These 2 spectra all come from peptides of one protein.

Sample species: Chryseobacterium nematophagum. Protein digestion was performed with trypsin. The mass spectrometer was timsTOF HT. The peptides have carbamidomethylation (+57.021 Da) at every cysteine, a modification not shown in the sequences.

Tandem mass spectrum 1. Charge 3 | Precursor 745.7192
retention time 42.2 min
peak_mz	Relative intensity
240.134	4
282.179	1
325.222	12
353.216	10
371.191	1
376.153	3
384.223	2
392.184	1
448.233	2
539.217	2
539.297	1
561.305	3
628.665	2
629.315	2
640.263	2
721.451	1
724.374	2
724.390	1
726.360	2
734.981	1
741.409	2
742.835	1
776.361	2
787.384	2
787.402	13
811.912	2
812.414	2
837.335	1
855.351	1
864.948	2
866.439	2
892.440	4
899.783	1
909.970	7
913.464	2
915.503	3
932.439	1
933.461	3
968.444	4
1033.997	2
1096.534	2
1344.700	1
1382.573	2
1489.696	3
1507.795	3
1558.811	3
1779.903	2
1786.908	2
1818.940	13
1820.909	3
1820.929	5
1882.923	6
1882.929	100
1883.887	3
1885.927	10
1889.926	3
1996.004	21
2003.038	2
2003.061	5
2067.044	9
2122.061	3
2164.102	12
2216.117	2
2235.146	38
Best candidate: APAIPYDYTSQIKPELPGM(+15.99)K
Certainty: 0.98
Fragment matches:
| m/z | ion |
|---|---|
| 2235.146 | precursor |
| 1996.004 | y17 |
| 787.402 | y7 |
| 325.222 | a4 |
| 2164.102 | y19 |
| 353.216 | b4 |
| 2067.044 | y18 |
| 1882.923 | y16 |
| 240.134 | b3 |
| 561.305 | y5 |
| 376.153 | internal-PYD |
| 915.503 | y8 |
| 933.461 | y16-NH3++ |
| 1558.811 | y14-CH4SO |
| 1507.795 | y13 |
| 2003.038 | y18-CH4SO |
| 539.217 | internal-PYDY |
| 812.414 | y14++ isotope |
| 811.912 | y14++ |
| 640.263 | internal-PYDYT |
| 384.223 | y4-CH4SO |
| 282.179 | internal-PAI |

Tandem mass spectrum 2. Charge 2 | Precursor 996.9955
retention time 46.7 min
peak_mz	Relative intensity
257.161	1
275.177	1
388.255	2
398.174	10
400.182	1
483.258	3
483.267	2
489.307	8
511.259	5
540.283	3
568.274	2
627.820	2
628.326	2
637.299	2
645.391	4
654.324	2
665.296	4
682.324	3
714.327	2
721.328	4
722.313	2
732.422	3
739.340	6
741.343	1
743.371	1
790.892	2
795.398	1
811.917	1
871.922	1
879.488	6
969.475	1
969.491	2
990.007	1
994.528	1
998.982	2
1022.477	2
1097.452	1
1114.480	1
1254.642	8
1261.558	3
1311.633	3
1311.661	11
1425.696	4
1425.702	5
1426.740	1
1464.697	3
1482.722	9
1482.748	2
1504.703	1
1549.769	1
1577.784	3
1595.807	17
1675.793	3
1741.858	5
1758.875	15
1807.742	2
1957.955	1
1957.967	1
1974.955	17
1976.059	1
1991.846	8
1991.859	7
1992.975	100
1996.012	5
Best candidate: YAYLGNGPYDFSGVTLQK
Certainty: 0.99
Fragment matches:
| m/z | ion |
|---|---|
| 1992.975 | precursor |
| 1595.807 | y15 |
| 1758.875 | y16 |
| 1311.661 | y12 |
| 398.174 | b3 |
| 1482.722 | y14 |
| 1254.642 | y11 |
| 489.307 | y4 |
| 739.340 | b7 |
| 879.488 | y8 |
| 511.259 | b4 |
| 1425.702 | y13 |
| 1741.858 | y16-NH3 |
| 645.391 | y6 |
| 721.328 | b7-H2O |
| 665.296 | b6-NH3 |
| 732.422 | y7 |
| 1464.697 | y14-H2O |
| 682.324 | b6 |
| 540.283 | a5 |
| 483.258 | a4 |
| 1577.784 | y15-H2O |
| 1261.558 | b11 |
| 722.313 | b7-NH3 |
| 568.274 | b5 |
| 628.326 | y11++ isotope |
| 654.324 | a6 |
| 388.255 | y3 |
| 627.820 | y11++ |
| 1097.452 | b10-NH3 |
| 275.177 | y2 |
| 1504.703 | b14 |
| 1114.480 | b10 |
| 994.528 | y9 |
| 257.161 | y2-H2O |

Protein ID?
T9SS C-terminal target domain-containing protein (D1632_09960, A0A3M7LEH2).

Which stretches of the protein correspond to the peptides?
YAYLGNGPYDFSGVTLQK (218-235), APAIPYDYTSQIKPELPGMK (421-440).

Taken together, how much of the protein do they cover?
A total of 38 of 651 residues (6%).